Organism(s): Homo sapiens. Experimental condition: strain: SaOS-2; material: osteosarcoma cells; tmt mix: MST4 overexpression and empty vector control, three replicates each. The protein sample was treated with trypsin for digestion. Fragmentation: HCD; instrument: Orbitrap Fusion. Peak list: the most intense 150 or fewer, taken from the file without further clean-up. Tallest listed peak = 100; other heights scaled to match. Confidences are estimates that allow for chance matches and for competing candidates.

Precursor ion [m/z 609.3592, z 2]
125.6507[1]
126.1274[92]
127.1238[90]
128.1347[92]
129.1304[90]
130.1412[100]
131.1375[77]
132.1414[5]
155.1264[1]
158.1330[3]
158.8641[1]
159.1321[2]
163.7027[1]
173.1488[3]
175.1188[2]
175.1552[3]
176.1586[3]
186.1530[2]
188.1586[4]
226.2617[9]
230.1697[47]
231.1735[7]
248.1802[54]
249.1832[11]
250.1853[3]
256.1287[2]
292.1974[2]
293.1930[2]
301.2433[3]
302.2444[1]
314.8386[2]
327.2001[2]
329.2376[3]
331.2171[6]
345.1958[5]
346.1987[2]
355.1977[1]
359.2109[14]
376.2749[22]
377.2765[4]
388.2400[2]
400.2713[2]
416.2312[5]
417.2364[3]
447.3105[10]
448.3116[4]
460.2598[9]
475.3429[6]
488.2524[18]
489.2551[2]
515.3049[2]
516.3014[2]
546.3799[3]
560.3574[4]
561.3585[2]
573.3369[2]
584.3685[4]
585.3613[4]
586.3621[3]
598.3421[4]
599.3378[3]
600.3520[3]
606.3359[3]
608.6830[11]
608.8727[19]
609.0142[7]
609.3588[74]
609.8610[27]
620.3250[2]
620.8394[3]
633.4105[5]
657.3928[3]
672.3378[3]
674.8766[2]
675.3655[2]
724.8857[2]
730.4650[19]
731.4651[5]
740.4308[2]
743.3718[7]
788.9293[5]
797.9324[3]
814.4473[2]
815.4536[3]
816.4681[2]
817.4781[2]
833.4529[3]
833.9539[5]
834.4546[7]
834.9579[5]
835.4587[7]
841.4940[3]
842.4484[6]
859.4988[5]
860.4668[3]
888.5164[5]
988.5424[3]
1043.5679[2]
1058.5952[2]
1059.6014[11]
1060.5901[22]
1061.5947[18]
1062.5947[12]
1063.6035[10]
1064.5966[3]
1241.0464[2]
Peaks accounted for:
376.2749,y1 +K[+229.1629]
475.3429,y2 +V
546.3799,y3 +A
633.4105,y4 +S
730.4650,y5 +P
859.4988,y6 +E
359.2109,b1 +[+229.1629]-E
488.2524,b2 +E
672.3378,b4 +PS
743.3718,b5 +A
842.4484,b6 +V
841.4940,y6-18
331.2171,a1
460.2598,a2
814.4473,a6
600.3520,parent-18^2
609.3588,parent^2
256.1287,internal-PSA
355.1977,internal-PSAV
230.1697,intact tag
126.1274,reporter
127.1238,reporter
128.1347,reporter
129.1304,reporter
130.1412,reporter
131.1375,reporter
132.1414,reporter iso1
231.1735,intact tag iso1
377.2765,y1 iso1
489.2551,b2 iso1
609.8610,parent^2 iso1
731.4651,y5 iso1
Best candidate: [+229.1629]-EEPSAVK[+229.1629] 99%
Elemental formula: C48[13C]8H94N10[15N]2O17
Calculated mass: 1216.7069 Da
Explained intensity: 69%
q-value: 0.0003
Taxon: Homo sapiens
Precursor neutral mass: 1216.704 Da
Order taken from the database: none